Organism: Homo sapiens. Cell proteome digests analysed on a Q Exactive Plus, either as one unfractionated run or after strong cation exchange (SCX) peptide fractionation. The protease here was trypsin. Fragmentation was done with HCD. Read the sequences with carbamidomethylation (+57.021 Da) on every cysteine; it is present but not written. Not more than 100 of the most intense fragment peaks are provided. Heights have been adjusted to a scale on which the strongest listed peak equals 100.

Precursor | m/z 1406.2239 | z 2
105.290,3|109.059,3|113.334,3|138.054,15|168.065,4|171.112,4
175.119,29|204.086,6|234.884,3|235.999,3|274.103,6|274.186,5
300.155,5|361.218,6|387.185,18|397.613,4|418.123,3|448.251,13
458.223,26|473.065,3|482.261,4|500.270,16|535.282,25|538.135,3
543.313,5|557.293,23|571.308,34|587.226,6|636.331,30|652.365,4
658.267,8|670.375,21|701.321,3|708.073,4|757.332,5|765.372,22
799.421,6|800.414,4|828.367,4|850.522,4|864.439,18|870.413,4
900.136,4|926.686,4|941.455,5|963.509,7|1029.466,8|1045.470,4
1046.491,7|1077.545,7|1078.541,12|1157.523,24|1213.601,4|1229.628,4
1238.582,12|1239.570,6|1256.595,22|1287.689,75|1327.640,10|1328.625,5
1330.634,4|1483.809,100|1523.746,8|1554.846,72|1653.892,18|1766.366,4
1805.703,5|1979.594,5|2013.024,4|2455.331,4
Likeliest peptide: LSDALAVEDDQVAPVPLNVVETSSSVR picked at isotope +1 [strong]
Modified residues: none; Formula: C120H200N32O45; Theoretical neutral mass: 2809.4345 Da; Share of listed intensity explained: 74%; Cleavages seen: 20 of 26; Protein's organism: Homo sapiens; Measured neutral mass: 2810.433 Da (M+1 peak); Residues the ladder does not order: L1-A4, P14-V15, P16-L17
Ions assigned: [(171.11, "internal AV"), (175.12, "y1"), (274.10, "internal SDA"), (274.19, "y2"), (300.16, "internal DAL"), (361.22, "y3"), (387.19, "b4"), (448.25, "y4"), (482.26, "b5-H2O"), (500.27, "b5"), (535.28, "y5"), (543.31, "a6"), (571.31, "b6"), (636.33, "y6"), (652.37, "b7-H2O"), (670.38, "b7"), (765.37, "y7"), (799.42, "b8"), (864.44, "y8"), (963.51, "y9"), (1029.47, "b10"), (1077.55, "y10"), (1078.54, "y10 13C"), (1157.52, "b11"), (1238.58, "b12-H2O"), (1239.57, "b12-NH3"), (1256.60, "b12"), (1287.69, "y12"), (1327.64, "b13"), (1483.81, "y14"), (1523.75, "b15"), (1554.85, "y15")]